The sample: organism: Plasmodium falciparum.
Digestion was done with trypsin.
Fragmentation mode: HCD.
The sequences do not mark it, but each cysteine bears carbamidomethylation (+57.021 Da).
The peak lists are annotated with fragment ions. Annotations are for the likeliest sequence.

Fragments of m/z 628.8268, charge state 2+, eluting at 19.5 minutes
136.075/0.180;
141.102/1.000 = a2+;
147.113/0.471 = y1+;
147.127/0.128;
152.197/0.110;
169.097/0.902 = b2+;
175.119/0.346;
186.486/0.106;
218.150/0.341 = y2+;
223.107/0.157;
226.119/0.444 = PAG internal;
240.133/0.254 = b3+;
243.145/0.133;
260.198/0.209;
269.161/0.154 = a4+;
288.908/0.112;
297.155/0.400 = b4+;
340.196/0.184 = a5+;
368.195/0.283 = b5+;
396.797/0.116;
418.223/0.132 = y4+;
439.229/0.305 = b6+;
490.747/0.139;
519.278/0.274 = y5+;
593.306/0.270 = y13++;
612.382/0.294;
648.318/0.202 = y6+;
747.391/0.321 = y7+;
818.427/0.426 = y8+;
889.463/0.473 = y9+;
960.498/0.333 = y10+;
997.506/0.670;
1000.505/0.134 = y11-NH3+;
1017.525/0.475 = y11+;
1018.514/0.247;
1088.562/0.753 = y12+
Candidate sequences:
#1 APAGAAAVETAEAK (99%)
Mods: none | Molecular formula: C53H89N15O20 | Precursor error: -1.4 ppm | Explained intensity: 74% | Cleavages seen: 12 of 13 | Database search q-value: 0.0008 | Specificity: one end was not made by the enzyme | Order not fixed by the main ion series: A11-E12